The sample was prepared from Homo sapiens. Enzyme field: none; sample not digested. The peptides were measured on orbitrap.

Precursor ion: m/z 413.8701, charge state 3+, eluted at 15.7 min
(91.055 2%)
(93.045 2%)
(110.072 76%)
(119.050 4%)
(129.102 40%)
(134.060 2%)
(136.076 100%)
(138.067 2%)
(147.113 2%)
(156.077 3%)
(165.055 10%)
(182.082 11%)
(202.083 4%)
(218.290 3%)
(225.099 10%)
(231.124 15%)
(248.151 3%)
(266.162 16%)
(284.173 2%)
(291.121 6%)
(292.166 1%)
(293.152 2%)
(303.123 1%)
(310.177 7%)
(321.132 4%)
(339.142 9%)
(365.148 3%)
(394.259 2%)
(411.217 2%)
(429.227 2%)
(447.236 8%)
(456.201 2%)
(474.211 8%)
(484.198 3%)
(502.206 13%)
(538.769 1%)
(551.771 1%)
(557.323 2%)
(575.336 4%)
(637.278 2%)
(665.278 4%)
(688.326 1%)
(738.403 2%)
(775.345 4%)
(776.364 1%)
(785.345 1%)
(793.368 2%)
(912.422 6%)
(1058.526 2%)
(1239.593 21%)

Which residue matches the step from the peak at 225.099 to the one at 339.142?
Delta = 114.043; match: asparagine (N) (residue mass 114.043).

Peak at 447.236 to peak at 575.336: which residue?
The spacing of 128.100 matches lysine (K), whose residue mass is 128.095.

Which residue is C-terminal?
Y (tyrosine).

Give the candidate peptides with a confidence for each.
HSNYYKHKY 0.99

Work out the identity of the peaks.
| m/z | ion |
|---|---|
| 110.072 | Imm-H |
| 136.076 | Imm-Y |
| 182.082 | y1 |
| 202.083 | internal SN |
| 225.099 | b2 |
| 266.162 | internal KH |
| 292.166 | y2-H2O |
| 293.152 | y2-NH3 |
| 310.177 | y2 |
| 321.132 | b3-H2O |
| 339.142 | b3 |
| 365.148 | internal SNY |
| 394.259 | internal KHK |
| 429.227 | y3-H2O |
| 447.236 | y3 |
| 474.211 | a4 |
| 484.198 | b4-H2O |
| 502.206 | b4 |
| 551.771 | y8^2 |
| 557.323 | y4-H2O |
| 575.336 | y4 |
| 637.278 | a5 |
| 665.278 | b5 |
| 738.403 | y5 |
| 793.368 | b6 |
| 912.422 | b7-H2O |
| 1058.526 | b8 |
| 1239.593 | parent |

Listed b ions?
b2, b3, b4, b5, b6 and b8.

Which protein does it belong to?
Ubiquinol-cytochrome c reductase complex assembly factor 2 (UQCC2, Q9BRT2), residues 64 to 72.